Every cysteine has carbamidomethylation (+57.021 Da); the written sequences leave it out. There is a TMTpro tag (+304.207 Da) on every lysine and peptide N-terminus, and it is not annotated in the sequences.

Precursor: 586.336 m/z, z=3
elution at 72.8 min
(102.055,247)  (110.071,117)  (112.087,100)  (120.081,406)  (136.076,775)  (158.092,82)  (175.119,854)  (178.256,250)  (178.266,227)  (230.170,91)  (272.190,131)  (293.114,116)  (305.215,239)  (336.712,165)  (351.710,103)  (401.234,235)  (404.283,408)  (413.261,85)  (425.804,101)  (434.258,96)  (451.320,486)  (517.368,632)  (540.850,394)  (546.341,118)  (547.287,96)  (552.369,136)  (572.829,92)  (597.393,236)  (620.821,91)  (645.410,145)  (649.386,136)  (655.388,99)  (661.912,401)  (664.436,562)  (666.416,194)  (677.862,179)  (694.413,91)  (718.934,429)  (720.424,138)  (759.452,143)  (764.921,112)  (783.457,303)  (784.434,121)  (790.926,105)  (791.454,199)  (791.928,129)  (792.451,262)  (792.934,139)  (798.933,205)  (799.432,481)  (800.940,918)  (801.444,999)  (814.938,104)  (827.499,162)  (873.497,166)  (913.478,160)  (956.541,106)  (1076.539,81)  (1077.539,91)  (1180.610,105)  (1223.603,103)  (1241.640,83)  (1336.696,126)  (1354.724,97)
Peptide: VLFYEEELVRR
Match probability: 0.99
Modified residues: only the fixed ones
Chemical formula: C75[13C]7H130N18[15N]2O22
Monoisotopic mass: 1755.9844 Da
Share of listed intensity explained: 42%
Bonds covered: 8 of 10
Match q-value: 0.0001
Protein: Serine/threonine-protein kinase MRCK beta (Cdc42bpb, Q7TT50)
Precursor neutral mass: 1755.986 Da
Residues the ladder does not order: L8-R10
Assigned peaks: 102.055 is immonium E | 112.087 is immonium R-NH3 | 120.081 is immonium F | 136.076 is immonium Y | 158.092 is y1-NH3 | 175.119 is y1 | 272.190 is y4^2 | 293.114 is YE internal | 305.215 is whole tag | 336.712 is y5^2 | 401.234 is y6^2 | 404.283 is b1 | 413.261 is y3-NH3 | 517.368 is b2 | 547.287 is y8^2 | 620.821 is y9^2 | 655.388 is y5-NH3 | 664.436 is b3 | 784.434 is y6-NH3 | 827.499 is b4 | 913.478 is y7-NH3 | 956.541 is b5 | 1076.539 is y8-NH3 | 1077.539 is y8-NH3+i | 1223.603 is y9-NH3 | 1336.696 is y10-NH3

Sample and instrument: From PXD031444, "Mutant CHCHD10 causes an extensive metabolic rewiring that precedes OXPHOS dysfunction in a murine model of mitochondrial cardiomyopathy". Derived from Mus musculus. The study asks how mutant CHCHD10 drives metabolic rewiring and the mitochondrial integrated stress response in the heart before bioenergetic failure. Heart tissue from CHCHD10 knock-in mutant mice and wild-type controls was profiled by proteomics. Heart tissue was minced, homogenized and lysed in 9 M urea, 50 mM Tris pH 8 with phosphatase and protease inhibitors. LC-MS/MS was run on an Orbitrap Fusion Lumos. Conditions of this sample: material: heart. Digestion was done with trypsin. Fragmentation by HCD; spectra measured on Orbitrap Fusion Lumos.